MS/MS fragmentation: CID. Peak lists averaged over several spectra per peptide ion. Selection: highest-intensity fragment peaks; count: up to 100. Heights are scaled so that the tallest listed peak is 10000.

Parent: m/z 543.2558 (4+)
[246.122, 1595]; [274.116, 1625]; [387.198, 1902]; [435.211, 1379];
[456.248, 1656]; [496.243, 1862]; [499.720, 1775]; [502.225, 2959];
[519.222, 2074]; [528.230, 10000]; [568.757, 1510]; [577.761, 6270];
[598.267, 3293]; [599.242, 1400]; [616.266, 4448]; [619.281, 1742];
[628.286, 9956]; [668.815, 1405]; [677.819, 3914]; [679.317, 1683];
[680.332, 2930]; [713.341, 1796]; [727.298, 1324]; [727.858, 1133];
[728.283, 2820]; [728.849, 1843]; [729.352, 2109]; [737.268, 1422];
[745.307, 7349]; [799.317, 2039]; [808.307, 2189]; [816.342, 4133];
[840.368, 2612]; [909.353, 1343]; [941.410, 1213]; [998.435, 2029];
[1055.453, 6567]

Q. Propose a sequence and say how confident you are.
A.
1. C[Carbamidomethyl]LLDNEAVTVGGTC[Carbamidomethyl]HSHATK (0.99)

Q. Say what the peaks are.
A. y4 at 456.248; y6 at 680.332; y7 at 840.368; y8 at 941.410; y9 at 998.435; y9^2 at 499.720; y10 at 1055.453; y10^2 at 528.230; y11^2 at 577.761; y12^2 at 628.286; y13^2 at 677.819; y14^2 at 713.341; b2 at 274.116; b3 at 387.198; b4 at 502.225; b5 at 616.266; b6 at 745.307; b7 at 816.342; y10-H2O^2 at 519.222; y11-H2O^2 at 568.757; y12-H2O^2 at 619.281; y13-H2O^2 at 668.815; b5-NH3 at 599.242; b6-H2O at 727.298; b6-NH3 at 728.283; b7-NH3 at 799.317; a2 at 246.122

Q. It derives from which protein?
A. Catalase isozyme 1 (CAT1, P18122), residues 234 to 253.

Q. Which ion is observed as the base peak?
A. Assignment for m/z 528.230: y10^2, i.e. the last 10 residues (GGTCHSHATK), charge 2+.

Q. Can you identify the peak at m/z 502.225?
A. Identity of m/z 502.225: b4 - the first 4 residues (CLLD), charge 1+.

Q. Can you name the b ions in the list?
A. b2, b3, b4, b5, b6 and b7.